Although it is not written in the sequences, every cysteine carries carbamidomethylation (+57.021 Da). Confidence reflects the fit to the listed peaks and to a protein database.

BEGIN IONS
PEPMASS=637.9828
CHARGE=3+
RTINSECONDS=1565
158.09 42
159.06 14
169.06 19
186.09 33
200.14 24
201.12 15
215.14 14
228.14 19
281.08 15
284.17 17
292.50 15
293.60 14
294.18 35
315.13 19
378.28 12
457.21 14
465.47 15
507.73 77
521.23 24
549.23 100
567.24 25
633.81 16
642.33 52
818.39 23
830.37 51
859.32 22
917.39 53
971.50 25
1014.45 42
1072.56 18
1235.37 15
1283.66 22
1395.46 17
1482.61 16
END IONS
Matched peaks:
a2: 158.09
b2-NH3: 169.06
b2: 186.09
y2: 284.17
b3: 315.13
y11-NH3^2: 633.81
y5: 642.33
y8: 971.50
y9: 1072.56
y11: 1283.66
Interpretation: NAENISPNTTDLIMNHK, probability 90%
Mods: none
Cleavages seen: 7 of 16
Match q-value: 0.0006
Order not fixed by the main ion series: N1-A2, N4-S6, P7-N8, T10-L12, I13-N15, H16-K17

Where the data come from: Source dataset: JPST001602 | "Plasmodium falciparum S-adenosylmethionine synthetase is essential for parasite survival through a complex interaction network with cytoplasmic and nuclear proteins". The sample: organism: Plasmodium falciparum; strain: NF54; extract: streptavidin pull-down of biotinylated proteins; method: nanoLC-MS/MS Orbitrap Exploris 480 DDA positive mode. Proteins were cut into peptides with trypsin. Fragmentation was carried out by HCD.